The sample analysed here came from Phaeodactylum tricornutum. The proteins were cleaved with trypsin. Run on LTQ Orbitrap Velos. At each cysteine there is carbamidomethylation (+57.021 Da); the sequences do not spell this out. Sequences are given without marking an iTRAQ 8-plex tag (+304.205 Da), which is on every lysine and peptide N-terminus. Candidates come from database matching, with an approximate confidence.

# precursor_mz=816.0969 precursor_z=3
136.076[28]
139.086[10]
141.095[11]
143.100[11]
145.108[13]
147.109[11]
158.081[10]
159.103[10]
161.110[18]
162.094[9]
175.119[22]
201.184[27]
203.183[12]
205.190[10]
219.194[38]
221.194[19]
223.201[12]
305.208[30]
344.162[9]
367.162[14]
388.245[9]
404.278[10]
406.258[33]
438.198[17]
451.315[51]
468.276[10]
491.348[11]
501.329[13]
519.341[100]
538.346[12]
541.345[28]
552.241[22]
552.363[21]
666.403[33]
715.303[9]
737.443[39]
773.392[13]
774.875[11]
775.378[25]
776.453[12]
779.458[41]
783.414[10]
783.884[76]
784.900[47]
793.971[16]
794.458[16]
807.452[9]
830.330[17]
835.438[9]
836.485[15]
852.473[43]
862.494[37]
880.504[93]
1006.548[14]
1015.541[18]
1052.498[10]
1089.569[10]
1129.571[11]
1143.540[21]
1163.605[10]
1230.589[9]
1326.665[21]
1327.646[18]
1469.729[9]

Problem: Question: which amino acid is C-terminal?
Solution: Lysine (K)

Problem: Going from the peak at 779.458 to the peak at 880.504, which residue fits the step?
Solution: The distance between the peaks is 101.046, which fits the residue mass of threonine (T), 101.048.

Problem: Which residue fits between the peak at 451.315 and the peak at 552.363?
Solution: It works out to 101.048, which fits threonine (T) (residue mass 101.048).

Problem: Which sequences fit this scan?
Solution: TLPYTPPDGANYDANTK
How sure: confident, 99%

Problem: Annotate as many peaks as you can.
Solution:
136.076,immonium Y
367.162,int(PPDG)
406.258,b(1)
438.198,int(PPDGA)
451.315,y(1)
491.348,a(2)
501.329,b(2)-H2O
519.341,b(2)
552.241,int(PPDGAN)
552.363,y(2)
666.403,y(3)
737.443,y(4)
774.875,y(12)-H2O^2
775.378,y(12)-NH3^2
779.458,b(4)
783.884,y(12)^2
835.438,y(5)-NH3
852.473,y(5)
862.494,b(5)-H2O
880.504,b(5)
1015.541,y(6)
1129.571,y(7)